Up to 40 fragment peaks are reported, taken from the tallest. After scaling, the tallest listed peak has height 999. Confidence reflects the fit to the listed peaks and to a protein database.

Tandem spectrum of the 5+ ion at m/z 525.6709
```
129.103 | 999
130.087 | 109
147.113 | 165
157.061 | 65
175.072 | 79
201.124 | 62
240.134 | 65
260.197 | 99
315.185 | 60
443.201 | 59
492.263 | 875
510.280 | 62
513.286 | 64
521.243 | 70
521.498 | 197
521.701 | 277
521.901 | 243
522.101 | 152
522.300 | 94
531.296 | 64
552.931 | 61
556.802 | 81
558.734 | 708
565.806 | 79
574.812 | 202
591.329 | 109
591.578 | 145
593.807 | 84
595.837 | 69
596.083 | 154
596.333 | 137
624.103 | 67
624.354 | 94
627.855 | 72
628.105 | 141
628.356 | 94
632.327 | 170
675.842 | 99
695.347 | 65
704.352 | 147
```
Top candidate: PKSKELVSSSSSGSDSDSEVDKKLK (90%)
Mods: none; Elemental formula: C108H186N30O45; Error: -0.3 ppm; Backbone bonds with an ion: 8 of 24; Stretches of unproven order: P1-S11, D17-K23
Fragment matches: {"y1": 147.113, "y2": 260.197, "y9^2": 531.296, "y10^2": 574.812, "y11^2": 632.327, "y12^2": 675.842, "y13^2": 704.352, "b11^2": 565.806, "y1-18": 129.103, "y1-17": 130.087, "y13-18^2": 695.347, "b10-18^2": 513.286, "b11-18^2": 556.802}

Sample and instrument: The sample was sourced from Homo sapiens. The sample: strain: K562; material: cytoplasmic fraction; extract: total protein; method: nanoLC-MS/MS Q Exactive Plus, data-dependent; fraction: unfractionated. Digested with trypsin. Fragmentation by HCD.